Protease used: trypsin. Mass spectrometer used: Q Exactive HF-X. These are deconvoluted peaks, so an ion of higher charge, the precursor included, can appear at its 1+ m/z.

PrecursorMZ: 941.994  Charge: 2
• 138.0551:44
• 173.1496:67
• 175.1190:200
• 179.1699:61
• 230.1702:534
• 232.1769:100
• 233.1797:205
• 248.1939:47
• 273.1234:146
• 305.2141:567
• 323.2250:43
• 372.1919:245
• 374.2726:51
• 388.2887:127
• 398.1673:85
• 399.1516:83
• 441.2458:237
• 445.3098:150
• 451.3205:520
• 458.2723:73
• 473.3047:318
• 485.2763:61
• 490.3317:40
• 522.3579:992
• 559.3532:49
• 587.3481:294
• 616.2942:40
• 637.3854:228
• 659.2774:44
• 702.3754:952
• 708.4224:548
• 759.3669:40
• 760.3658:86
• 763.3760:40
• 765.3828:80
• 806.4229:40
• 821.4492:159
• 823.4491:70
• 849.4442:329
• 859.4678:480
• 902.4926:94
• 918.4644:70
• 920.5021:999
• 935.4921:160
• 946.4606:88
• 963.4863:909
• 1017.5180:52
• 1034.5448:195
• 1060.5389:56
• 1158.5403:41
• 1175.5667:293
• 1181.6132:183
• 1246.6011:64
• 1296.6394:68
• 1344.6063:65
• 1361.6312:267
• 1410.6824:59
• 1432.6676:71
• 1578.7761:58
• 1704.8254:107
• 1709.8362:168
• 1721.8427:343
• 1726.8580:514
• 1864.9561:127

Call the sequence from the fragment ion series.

The neutral mass calculated from the precursor m/z 941.994 and charge 2+ is 1881.973 Da.

The y series goes from the C-terminus, and its starting value is water plus a proton (19.018):
y1 451.3205: +432.3027 = K(+304.21)
y2 522.3579: +71.0374 = A
y3 637.3854: +115.0275 = D
y4 708.4224: +71.0370 = A
y5 823.4491: +115.0267 = D
y6 920.5021: +97.0530 = P
y7 1034.5448: +114.0427 = N
y8 1181.6132: +147.0684 = F
y9 1296.6394: +115.0262 = D
y10 1410.6824: +114.0430 = N
Beyond the last y ion, up to the whole peptide (MH+): 472.30 = a gap (could be A + P, after taking off the terminal +304.21, in either order)

In the b series, reading runs from the N-terminus and begins at a proton (1.007):
b2 473.3047: +472.2974 = a gap (could be A + P, after taking off the terminal +304.21, in either order)
b3 587.3481: +114.0434 = N
b4 702.3754: +115.0273 = D
b5 849.4442: +147.0688 = F
b6 963.4863: +114.0421 = N
b7 1060.5389: +97.0526 = P
b8 1175.5667: +115.0278 = D
b9 1246.6011: +71.0344 = A
b10 1361.6312: +115.0301 = D
b11 1432.6676: +71.0364 = A
From: last b ion; to: whole peptide (MH+ - H2O); difference: 432.30 = K(+304.21)

From these steps alone: [472.2974 Da]NDFNPDADAK[+304.2071].

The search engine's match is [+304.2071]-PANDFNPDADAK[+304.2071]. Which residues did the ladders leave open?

472.2974: [+304.2071]-PA, 472.297 by calculation
Calculated mass 1881.972 Da; observed 1881.973 Da.

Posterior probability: 0.99
Assignments: 305.2141 is intact tag | 374.2726 is a1 | 398.1673 is int(NPDA) | 399.1516 is int(PDAD) | 445.3098 is a2 | 451.3205 is y1 | 473.3047 is b2 | 522.3579 is y2 | 559.3532 is a3 | 587.3481 is b3 | 637.3854 is y3 | 702.3754 is b4 | 708.4224 is y4 | 806.4229 is y5-17 | 821.4492 is a5 | 823.4491 is y5 | 849.4442 is b5 | 902.4926 is y6-18 | 920.5021 is y6 | 935.4921 is a6 | 946.4606 is b6-17 | 963.4863 is b6 | 1017.5180 is y7-17 | 1034.5448 is y7 | 1060.5389 is b7 | 1158.5403 is b8-17 | 1175.5667 is b8 | 1181.6132 is y8 | 1246.6011 is b9 | 1296.6394 is y9 | 1344.6063 is b10-17 | 1361.6312 is b10 | 1410.6824 is y10 | 1432.6676 is b11